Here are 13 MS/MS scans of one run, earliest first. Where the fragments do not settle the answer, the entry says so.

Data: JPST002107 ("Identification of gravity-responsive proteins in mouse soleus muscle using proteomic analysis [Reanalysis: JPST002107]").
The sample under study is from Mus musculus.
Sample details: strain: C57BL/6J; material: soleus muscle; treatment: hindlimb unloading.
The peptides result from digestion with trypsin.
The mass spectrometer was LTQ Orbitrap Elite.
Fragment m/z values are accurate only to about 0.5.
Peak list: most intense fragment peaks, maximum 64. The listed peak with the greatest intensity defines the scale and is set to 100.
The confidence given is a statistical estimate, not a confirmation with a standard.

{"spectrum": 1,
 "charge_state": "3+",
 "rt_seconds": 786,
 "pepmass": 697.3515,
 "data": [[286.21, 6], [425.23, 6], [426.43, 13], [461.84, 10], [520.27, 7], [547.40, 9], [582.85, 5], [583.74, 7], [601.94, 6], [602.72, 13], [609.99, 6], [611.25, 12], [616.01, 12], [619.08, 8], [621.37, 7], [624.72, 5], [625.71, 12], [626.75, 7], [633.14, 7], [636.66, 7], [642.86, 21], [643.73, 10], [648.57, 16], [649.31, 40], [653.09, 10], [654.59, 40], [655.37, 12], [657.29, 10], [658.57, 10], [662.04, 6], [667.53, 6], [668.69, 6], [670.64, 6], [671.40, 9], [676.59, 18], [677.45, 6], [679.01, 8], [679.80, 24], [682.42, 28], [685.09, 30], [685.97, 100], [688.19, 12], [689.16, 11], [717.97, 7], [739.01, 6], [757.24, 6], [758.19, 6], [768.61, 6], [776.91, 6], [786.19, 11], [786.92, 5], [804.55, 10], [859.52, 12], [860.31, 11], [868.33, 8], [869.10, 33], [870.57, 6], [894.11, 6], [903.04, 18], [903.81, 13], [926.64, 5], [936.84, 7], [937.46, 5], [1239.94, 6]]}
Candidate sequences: {"ERPHHH(cam)AGNQTTALQHAK": "very low, 35%", "ERPHH(cam)HAGNQTTALQHAK": "very low, 25%", "ERPH(cam)HHAGNQTTALQHAK": "very low, 15%"}
Observed mass: 2089.033 Da
Fragment assignments for the first candidate: b2 286.21, b6++ 426.43, b7++ 461.84, b4 520.27, b9++ or y10-H2O++ 547.40, b10++ 611.25, y6-H2O 649.31, b11-H2O++ 653.09, y17+++ 654.59, b5 657.29, b11++ 662.04, y6 667.53, y7 768.61, y14++ 786.19, b14++ 804.55, b15-H2O++ 859.52, b15++ 868.33, y16++ 903.04

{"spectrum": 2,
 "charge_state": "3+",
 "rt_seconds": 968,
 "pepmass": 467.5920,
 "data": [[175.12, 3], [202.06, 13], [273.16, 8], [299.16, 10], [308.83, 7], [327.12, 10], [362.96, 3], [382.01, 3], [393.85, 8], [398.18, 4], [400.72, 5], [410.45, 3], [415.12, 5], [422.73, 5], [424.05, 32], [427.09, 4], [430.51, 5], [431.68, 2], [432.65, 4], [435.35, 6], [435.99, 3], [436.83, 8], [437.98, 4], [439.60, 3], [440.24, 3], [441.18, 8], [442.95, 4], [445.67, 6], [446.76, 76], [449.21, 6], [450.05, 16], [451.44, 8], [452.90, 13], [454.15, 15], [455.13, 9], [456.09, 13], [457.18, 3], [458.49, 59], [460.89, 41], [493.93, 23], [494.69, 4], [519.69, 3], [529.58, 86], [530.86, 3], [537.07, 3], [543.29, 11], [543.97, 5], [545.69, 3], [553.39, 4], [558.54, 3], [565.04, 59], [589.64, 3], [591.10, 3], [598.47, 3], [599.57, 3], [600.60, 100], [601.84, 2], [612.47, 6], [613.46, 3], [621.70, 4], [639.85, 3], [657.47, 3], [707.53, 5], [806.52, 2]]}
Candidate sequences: {"SNAAAAALDK(cam)KQR": "low, 40%", "SNAAAAALDKK(cam)QR": "very low, 30%"}
Observed mass: 1399.754 Da
Fragment assignments for the first candidate: y1 175.12, b2 202.06, b3 273.16, b4-NH3 or b8-H2O++ 327.12, b5 415.12, y7++ 458.49, y8++ 493.93, y9++ 529.58, y10++ 565.04, y11++ 600.60, y12++ 657.47

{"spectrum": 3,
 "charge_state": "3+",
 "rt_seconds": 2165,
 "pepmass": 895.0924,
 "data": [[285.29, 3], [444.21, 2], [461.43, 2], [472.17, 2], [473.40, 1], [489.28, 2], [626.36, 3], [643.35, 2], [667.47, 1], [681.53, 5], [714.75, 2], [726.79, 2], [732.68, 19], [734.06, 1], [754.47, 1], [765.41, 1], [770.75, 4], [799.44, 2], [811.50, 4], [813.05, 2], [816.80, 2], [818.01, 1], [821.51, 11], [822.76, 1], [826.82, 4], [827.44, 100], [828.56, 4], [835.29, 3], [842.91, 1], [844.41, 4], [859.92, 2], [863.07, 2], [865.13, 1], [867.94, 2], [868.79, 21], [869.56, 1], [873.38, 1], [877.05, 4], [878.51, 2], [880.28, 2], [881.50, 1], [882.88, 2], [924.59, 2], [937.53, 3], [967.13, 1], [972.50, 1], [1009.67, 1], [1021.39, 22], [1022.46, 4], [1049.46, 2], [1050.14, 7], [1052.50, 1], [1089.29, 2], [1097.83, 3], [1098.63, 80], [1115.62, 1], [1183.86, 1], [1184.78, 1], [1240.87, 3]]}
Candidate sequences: unidentified
Observed mass: 2682.255 Da

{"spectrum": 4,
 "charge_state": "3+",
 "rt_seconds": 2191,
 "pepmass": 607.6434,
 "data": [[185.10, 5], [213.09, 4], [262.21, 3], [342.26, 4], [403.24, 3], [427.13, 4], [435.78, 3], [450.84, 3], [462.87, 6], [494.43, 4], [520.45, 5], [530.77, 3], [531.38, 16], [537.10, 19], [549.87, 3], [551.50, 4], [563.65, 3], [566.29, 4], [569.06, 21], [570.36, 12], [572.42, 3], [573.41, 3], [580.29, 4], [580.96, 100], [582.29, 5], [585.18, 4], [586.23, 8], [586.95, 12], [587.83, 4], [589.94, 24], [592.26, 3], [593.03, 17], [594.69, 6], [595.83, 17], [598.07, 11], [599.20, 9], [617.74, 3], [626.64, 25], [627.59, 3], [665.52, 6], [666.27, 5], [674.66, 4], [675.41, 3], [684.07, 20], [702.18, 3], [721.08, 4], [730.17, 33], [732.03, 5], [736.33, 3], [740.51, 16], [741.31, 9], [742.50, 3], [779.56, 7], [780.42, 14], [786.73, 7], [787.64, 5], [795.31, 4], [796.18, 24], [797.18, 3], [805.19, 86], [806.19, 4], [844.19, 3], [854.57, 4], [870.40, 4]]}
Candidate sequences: {"LVEIDN(deam)GKQREFESR": "very high, 98%"}
Chemical formula: C77H125N23O28
Source protein: Prelamin-A/C (Lmna, P48678)
Position in protein: 226-240
Observed mass: 1819.908 Da
Fragment assignments: b2 213.09, y2 262.21, b3 342.26, b8++ 435.78, y13+++ 537.10, y9++ or b10-H2O++ 569.06, b5 570.36, y10++ 626.64, y11++ 684.07, y12++ 740.51, b13++ 780.42, y13++ 805.19, y14++ 854.57, b8 870.40

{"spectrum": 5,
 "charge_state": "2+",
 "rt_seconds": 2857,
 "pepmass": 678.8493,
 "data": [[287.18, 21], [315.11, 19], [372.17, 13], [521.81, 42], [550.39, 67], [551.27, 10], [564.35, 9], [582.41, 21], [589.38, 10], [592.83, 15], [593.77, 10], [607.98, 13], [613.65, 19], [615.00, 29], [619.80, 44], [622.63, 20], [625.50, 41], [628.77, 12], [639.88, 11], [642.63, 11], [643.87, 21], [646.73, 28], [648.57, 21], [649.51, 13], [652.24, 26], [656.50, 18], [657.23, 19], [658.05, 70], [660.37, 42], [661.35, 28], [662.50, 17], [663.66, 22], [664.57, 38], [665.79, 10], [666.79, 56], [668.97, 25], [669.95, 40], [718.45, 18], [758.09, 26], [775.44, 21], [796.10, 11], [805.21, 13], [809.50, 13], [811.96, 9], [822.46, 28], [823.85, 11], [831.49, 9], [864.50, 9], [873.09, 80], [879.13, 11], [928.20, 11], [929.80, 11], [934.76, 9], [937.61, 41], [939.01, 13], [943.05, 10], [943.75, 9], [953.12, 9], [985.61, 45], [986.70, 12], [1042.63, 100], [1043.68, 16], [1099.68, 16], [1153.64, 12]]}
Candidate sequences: {"AWGPGLE(cam)TGQVGK": "very low, 35%", "(cam)-AWGPGLETGQVGK": "very low, 15%"}
Observed mass: 1355.684 Da
Fragment assignments for the first candidate: a3 287.18, b3 315.11, y10++ 521.81, y11++ 550.39, b6-H2O 564.35, b6 582.41, y6 589.38, parent-H2O++ 669.95, y7 775.44, y10 1042.63, y10 13C 1043.68, y11 1099.68, b11 1153.64

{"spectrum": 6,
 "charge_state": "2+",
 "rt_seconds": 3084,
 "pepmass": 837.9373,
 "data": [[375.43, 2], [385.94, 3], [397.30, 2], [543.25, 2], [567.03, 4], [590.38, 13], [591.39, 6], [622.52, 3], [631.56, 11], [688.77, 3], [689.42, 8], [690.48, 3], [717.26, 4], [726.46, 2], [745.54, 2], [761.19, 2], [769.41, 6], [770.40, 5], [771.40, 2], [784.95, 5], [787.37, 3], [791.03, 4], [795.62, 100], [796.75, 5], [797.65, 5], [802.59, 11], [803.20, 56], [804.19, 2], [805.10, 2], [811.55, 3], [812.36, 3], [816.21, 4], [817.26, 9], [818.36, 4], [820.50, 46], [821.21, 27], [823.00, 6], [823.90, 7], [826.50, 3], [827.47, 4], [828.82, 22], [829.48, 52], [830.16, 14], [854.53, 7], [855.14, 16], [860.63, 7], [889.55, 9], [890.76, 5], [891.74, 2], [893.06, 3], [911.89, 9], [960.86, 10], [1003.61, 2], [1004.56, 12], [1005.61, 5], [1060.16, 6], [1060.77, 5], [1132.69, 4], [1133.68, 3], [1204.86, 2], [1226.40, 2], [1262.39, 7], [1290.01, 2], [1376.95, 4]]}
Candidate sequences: none found
Observed mass: 1673.860 Da

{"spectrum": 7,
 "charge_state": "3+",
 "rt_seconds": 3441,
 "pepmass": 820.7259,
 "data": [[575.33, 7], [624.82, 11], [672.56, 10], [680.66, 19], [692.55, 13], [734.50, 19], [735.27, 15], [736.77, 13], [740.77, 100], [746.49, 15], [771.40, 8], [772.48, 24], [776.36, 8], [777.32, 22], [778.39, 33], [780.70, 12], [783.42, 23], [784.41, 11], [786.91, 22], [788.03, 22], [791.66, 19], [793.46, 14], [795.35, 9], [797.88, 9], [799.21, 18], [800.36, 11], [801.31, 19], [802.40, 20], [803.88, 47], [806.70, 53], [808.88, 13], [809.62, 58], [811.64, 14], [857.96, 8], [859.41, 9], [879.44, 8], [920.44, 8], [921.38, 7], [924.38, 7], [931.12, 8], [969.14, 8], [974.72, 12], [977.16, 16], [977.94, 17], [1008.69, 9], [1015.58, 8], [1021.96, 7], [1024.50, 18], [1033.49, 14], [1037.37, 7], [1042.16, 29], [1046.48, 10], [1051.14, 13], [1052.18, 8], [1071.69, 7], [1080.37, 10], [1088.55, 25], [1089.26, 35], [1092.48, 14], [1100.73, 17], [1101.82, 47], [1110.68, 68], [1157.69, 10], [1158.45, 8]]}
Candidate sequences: {"IQHELEEAEERADIAESQVNK + a sodium ion in place of a proton (+21.982 Da) (site open)": "very low, 20%", "LQHELEEAEERADIAESQVNK plus a sodium ion in place of a proton (+21.982 Da), site not determined": "very low, 20%"}
Observed mass: 2459.156 Da
Fragment assignments for the first candidate: y5 575.33, y12++ 680.66, y19+++ 740.77, b13++ 786.91, y14++ 791.66, b7 879.44, y16++ 920.44, y17++ 977.16, b18++ 1051.14, b19++ 1100.73, b20++ 1157.69

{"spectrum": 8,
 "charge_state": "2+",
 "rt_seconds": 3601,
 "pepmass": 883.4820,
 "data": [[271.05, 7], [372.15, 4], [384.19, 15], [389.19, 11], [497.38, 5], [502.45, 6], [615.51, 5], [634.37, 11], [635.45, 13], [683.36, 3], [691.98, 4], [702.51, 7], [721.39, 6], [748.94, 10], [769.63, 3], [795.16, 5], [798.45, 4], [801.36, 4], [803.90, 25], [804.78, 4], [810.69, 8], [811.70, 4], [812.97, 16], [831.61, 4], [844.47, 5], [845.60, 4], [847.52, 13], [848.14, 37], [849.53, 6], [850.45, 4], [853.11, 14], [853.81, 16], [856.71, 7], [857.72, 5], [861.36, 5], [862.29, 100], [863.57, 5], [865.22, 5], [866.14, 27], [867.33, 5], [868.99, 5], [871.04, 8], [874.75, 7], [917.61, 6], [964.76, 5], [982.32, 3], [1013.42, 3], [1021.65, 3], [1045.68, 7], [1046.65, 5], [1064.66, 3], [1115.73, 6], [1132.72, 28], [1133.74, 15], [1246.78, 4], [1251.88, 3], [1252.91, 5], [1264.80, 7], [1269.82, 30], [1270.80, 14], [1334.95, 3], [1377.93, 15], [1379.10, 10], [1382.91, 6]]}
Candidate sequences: {"(carb)-VQLLHSQNTSLINQK": "high, 85%"}
Chemical formula: C75H128N24O25
Observed mass: 1764.949 Da
Fragment assignments: b2 271.05, b3 384.19, y3 389.19, b4 497.38, y4 502.45, y5 615.51, b5 634.37, y11++ 635.45, y12++ 691.98, y6 702.51, b6 721.39, b7-H2O 831.61, b7 849.53, parent-H2O++ 874.75, y8 917.61, y9 1045.68, b9 1064.66, y10-NH3 1115.73, y10 1132.72, b11-H2O 1246.78, y11-H2O 1251.88, b11 1264.80, y11 1269.82, y11 13C 1270.80, b12 1377.93, b12 13C 1379.10, y12 1382.91

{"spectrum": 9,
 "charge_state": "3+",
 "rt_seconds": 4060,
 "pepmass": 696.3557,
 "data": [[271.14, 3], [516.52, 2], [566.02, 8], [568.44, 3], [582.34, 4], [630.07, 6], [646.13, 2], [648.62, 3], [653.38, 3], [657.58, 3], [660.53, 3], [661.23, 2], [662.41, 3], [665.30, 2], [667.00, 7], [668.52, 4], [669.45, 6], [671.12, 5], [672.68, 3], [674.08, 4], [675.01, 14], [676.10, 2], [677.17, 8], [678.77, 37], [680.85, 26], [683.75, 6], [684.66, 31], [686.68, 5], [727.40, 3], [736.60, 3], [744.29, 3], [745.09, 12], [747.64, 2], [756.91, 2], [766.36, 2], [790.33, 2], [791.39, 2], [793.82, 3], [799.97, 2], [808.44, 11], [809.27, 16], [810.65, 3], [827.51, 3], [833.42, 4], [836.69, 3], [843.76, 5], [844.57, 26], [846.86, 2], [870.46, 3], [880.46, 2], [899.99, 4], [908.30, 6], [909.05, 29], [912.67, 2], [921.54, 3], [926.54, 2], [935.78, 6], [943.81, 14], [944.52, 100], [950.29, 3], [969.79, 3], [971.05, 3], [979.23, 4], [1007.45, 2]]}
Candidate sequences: {"AQAEAQQPVFN(deam)TLRDELR": "low, 55%", "AQAEAQQ(deam)PVFNTLRDELR": "very low, 5%", "AQAEAQ(deam)QPVFNTLRDELR": "very low, 5%"}
Observed mass: 2086.045 Da
Fragment assignments for the first candidate: y11++ 680.85, b7 727.40, y12++ 745.09, y13++ 809.27, y14++ 844.57, y15++ 909.05, y16++ 944.52

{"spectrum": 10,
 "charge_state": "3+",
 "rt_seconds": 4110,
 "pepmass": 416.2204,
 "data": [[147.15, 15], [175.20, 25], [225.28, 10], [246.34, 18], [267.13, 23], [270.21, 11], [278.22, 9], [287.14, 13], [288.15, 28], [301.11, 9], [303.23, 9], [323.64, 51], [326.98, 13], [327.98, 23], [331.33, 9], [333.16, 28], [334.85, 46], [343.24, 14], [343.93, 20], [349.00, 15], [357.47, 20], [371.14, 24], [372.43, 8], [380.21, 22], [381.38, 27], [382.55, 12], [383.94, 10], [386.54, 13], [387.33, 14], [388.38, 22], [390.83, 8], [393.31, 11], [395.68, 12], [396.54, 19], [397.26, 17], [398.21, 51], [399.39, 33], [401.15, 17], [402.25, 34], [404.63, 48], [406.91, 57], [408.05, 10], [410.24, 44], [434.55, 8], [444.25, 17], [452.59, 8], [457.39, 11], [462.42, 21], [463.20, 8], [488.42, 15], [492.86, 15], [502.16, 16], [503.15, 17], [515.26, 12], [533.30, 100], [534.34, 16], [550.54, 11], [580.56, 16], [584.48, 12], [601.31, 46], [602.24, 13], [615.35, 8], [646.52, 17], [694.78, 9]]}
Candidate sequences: {"N(-nh3)FDKILAEWK": "moderate, 70%"}
Observed mass: 1245.639 Da
Fragment assignments: y1 147.15, y5++ 323.64, y2 333.16, y8+++ 334.85, y6++ 380.21, b7++ 393.31, parent-H2O+++ 410.24, y7++ or y3-H2O 444.25, y3 462.42, y4 533.30, y4 13C 534.34, b5 601.31, b5 13C 602.24, y5 646.52

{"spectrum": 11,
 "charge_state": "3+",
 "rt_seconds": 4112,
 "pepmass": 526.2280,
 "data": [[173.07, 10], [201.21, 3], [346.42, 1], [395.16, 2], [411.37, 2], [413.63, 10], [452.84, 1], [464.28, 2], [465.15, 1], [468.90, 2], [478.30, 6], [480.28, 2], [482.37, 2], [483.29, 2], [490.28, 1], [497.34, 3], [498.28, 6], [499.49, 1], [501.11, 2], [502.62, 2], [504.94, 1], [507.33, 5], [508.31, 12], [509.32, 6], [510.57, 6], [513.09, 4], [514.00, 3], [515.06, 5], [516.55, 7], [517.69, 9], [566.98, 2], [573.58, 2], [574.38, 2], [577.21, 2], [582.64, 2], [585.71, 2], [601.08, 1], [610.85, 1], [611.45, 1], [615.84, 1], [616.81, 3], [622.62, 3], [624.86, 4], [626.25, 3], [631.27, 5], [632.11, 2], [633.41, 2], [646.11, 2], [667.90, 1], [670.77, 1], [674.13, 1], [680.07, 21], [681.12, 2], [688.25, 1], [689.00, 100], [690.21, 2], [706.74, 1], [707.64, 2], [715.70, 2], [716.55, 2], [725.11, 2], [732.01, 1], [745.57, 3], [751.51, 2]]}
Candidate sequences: {"SIDDLEDELYAQK with a calcium ion in place of two protons (+37.947 Da) (unlocalised)": "high, 90%"}
Source protein: Tropomyosin alpha-1 chain (Tpm1, P58771)
Position in protein: 252-264
Observed mass: 1575.662 Da
Fragment assignments: a2 173.07, b2 201.21, b7++ 413.63, b8++ 478.30, y8++ 498.28, y11-H2O++ 680.07, y11++ 689.00, y12++ 745.57, y6 751.51

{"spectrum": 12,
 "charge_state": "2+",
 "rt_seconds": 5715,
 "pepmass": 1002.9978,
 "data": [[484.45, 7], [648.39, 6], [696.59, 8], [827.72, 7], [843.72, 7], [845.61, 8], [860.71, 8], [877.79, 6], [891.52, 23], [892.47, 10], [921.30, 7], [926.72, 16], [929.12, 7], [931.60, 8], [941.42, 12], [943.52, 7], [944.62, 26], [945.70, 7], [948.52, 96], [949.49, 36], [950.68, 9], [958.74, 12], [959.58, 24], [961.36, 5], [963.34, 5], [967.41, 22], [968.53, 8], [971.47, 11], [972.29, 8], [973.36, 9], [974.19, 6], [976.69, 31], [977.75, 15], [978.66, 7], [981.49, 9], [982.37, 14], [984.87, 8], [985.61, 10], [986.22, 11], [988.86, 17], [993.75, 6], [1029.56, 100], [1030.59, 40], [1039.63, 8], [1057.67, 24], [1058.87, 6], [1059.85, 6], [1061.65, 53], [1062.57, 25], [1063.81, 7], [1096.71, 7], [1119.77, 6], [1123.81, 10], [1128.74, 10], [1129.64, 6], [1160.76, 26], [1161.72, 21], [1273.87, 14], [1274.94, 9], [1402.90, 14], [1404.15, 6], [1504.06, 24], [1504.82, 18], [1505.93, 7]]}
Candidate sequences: {"TN(deam)ATITELVIGNEYYFR": "high, 90%"}
Chemical formula: C91H137N21O30
Source protein: Myosin-binding protein C, slow-type (Mybpc1, A0A571BEN1)
Position in protein: 957-973
Observed mass: 2003.981 Da
Fragment assignments: b5-H2O 484.45, y4 648.39, b8 845.61, y6 891.52, y6 13C 892.47, y7-NH3 931.60, b9 944.62, b9 13C 945.70, y7 948.52, y7 13C 949.49, b10-H2O 1039.63, b10 1057.67, y8 1061.65, y8 13C 1062.57, b11-H2O 1096.71, y9 1160.76, y9 13C 1161.72, y10 1273.87, y10 13C 1274.94, y11 1402.90

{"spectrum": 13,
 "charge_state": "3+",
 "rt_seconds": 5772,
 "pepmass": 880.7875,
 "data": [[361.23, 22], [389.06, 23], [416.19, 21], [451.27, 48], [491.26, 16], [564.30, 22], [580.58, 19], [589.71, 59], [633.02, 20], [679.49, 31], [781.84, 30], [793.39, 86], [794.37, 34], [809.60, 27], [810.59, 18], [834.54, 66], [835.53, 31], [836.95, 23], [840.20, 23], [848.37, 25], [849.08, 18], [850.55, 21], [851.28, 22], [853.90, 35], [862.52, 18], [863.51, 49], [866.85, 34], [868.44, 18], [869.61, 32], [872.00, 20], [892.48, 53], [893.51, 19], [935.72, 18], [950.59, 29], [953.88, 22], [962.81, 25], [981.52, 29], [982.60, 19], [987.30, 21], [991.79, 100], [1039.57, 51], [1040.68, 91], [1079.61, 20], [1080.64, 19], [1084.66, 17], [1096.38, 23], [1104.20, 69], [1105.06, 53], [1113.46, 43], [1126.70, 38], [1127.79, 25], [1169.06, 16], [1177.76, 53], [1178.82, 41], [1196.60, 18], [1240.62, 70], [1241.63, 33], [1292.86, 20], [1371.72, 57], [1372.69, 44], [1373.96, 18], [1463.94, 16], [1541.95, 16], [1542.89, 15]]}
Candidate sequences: {"TFGGAPGFSLGSPLSSPVFPR(cit)AGFGTK": "very low, 25%"}
Observed mass: 2639.341 Da
Fragment assignments: b5-H2O 416.19, y13+++ 451.27, y5-H2O or y9++ 491.26, y12++ 633.02, y15++ 781.84, y8 834.54, y8 13C 835.53, y17++ 853.90, y19++ 953.88, y9 981.52, y9 13C 982.60, b12 1079.61, y22++ 1104.20, b24++ 1169.06, y11 1177.76, y11 13C 1178.82, y25++ 1196.60